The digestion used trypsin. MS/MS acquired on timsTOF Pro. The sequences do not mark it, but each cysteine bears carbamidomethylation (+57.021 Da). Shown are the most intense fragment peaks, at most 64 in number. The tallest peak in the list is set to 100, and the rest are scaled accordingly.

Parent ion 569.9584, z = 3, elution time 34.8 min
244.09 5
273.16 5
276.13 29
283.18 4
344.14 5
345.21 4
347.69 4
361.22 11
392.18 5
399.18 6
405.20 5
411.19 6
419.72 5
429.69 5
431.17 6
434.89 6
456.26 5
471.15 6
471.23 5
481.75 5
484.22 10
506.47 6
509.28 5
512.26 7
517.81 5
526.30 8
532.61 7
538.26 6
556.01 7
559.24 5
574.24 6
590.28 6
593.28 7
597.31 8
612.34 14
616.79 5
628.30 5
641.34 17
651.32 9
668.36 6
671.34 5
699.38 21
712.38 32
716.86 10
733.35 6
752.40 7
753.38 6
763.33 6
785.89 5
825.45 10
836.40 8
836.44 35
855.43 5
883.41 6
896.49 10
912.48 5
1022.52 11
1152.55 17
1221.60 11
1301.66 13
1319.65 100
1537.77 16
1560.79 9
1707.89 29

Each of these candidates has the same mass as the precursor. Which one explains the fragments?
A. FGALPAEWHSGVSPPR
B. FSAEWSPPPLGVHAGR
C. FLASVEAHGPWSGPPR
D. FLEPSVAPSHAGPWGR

Option A, FGALPAEWHSGVSPPR. Counting the matched b and y ions gives 9 for A, 1 for B, 2 for C and 3 for D.

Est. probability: 0.99
Labelled peaks: y4 at 456.26, y6 at 612.34, y7 at 699.38, y8 at 836.44, y9 at 1022.52, y12 at 1319.65, y14²⁺ at 752.40, y15 at 1560.79, b3 at 276.13, y12-H2O²⁺ at 651.32, int. PAEW at 484.22